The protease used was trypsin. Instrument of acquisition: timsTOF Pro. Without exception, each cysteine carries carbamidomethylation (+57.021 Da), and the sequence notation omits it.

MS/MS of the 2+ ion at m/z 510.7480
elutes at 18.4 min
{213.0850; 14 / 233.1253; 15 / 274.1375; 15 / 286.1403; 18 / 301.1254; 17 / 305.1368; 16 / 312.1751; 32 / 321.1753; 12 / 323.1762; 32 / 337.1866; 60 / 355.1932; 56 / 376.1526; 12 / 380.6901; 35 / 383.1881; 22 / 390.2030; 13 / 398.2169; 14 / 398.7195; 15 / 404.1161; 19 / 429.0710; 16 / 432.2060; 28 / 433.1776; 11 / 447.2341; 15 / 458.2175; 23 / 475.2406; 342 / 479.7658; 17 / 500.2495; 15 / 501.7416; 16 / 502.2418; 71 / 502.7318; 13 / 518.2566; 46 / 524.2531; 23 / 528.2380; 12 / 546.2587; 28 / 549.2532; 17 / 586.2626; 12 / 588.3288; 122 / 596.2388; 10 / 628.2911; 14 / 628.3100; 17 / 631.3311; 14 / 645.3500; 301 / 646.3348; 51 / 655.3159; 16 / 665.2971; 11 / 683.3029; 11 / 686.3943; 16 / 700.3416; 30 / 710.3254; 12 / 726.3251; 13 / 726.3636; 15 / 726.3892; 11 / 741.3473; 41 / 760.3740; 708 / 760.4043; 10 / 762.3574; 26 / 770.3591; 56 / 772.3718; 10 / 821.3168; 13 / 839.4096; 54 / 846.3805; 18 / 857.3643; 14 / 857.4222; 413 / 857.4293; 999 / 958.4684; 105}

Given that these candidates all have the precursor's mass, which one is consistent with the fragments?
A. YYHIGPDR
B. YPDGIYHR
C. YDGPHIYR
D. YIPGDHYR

B fits best. Matches (b and y ions) = 2 for A, 12 for B, 5 for C and 5 for D.

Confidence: almost certain
Annotation: 312.1751 -> y2 | 475.2406 -> y3 | 588.3288 -> y4 | 645.3500 -> y5 | 323.1762 -> y5++ | 760.3740 -> y6 | 380.6901 -> y6++ | 857.4293 -> y7 | 376.1526 -> b3 | 433.1776 -> b4 | 546.2587 -> b5 | 846.3805 -> b7 | 458.2175 -> y3-NH3 | 628.3100 -> y5-NH3 | 839.4096 -> y7-H2O | 528.2380 -> b5-H2O | 233.1253 -> a2 | 501.7416 -> p-H2O++ | 502.2418 -> p-NH3++ | 286.1403 -> internal DGI